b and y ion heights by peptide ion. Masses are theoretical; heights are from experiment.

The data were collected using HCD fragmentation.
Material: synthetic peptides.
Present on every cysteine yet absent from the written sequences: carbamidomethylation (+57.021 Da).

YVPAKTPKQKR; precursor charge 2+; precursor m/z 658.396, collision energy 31
175.1190 24 y1
263.1390 44 b2
360.1918 8 b3
443.2851 35 y7^2
478.8036 21 y8^2
527.3300 999 y9^2
576.8642 31 y10^2
656.4202 92 y5
660.3715 10 b6
757.4679 70 y6
885.5629 39 y7
956.6000 23 y8
1053.6527 169 y9

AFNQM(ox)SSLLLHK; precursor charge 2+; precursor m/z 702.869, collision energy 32
147.1128 832 y1
219.1128 624 b2
284.1717 999 y2
333.1557 343 b3
397.2558 592 y3
510.3398 399 y4
593.8161 539 y10^2
608.2497 92 b5
623.4239 211 y5
710.4559 217 y6
797.4880 988 y7
944.5234 606 y8
1072.5819 605 y9
1186.6249 343 y10

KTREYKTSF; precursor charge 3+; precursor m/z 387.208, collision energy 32
166.0863 999 y1
230.1499 25 b2
253.1183 462 y2
258.1505 70 b4^2
339.6821 76 b5^2
354.1660 24 y3
403.7296 102 b6^2
454.2534 57 b7^2
465.7376 40 y7^2
482.2609 35 y4
515.2936 29 b4
516.2615 661 y8^2
645.3243 28 y5
678.3569 938 b5
806.4519 69 b6

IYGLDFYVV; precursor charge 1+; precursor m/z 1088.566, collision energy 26
277.1547 175 b2
334.1761 506 b3
562.2871 611 b5
709.3555 999 b6
872.4189 975 b7
971.4873 715 b8

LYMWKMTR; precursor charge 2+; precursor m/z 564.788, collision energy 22
175.1190 56 y1
277.1547 616 b2
407.2071 321 y3
408.1952 229 b3
426.7146 999 y6^2
427.2086 290 b6^2
508.2462 684 y7^2
535.3021 422 y4
594.2745 78 b4
721.3814 640 y5
722.3694 199 b5
852.4219 935 y6
853.4099 380 b6